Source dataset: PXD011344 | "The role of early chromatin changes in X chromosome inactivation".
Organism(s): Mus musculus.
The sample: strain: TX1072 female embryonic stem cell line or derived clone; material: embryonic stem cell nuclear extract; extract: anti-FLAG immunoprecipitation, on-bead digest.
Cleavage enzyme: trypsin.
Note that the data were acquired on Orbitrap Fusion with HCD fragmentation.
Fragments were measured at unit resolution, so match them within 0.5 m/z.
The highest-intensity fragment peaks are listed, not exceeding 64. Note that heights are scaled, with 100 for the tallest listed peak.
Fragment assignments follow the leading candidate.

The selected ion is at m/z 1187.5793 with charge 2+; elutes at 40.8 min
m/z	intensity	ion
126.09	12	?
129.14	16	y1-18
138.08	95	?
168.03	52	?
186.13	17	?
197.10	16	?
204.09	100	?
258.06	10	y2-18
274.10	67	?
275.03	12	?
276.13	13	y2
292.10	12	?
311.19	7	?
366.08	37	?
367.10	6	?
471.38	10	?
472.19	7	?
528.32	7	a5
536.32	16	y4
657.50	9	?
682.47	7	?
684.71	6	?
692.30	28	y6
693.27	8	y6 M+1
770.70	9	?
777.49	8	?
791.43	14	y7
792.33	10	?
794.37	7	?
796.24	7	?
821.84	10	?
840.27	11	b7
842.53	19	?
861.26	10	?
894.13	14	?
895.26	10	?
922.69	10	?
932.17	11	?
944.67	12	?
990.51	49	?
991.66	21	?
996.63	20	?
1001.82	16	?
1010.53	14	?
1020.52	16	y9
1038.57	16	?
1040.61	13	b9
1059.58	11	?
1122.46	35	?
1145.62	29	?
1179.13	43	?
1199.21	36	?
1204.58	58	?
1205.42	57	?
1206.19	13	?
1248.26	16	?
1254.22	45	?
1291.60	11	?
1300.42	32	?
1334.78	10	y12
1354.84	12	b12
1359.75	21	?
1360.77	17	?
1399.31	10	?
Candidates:
* LLEAEQRAENAETQVGVMEEK, probability 0.90
Error: -1.8 ppm
Intensity explained: 13%
Bond coverage: 7 of 20
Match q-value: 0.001
From protein: Pleckstrin homology domain-containing family H member 1 (Plekhh1, Q80TI1)
Neutral mass: 2373.144 Da